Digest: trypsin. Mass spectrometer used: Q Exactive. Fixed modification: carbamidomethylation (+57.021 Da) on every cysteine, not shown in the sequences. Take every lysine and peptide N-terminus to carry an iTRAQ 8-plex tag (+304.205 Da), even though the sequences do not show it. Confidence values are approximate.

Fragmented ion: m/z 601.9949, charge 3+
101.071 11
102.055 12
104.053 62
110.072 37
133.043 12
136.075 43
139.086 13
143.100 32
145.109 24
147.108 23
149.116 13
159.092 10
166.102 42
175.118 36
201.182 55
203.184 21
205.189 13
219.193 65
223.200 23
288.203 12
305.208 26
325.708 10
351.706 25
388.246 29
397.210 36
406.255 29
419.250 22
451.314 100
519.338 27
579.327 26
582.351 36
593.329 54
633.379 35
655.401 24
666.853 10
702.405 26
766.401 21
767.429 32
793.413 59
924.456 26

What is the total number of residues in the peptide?
It has 10 residues.

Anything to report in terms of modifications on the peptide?
None to report.

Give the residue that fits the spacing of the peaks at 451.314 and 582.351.
A difference of 131.037 is observed; it matches methionine (M), residue mass 131.040.

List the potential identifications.
1) TLNCMIGQMK (prob. 99%)

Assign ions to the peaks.
451.314 = y1, 104.053 = immonium M, 793.413 = b4, 582.351 = y2, 633.379 = b3, 767.429 = y4, 406.255 = b1, 519.338 = b2, 924.456 = b5, 305.208 = intact tag, 133.043 = immonium C(cam), 101.071 = immonium Q

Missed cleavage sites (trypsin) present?
Missed sites: 0.

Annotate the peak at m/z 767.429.
For m/z 767.429, the assignment is y4: the last 4 residues (GQMK), charge 1+.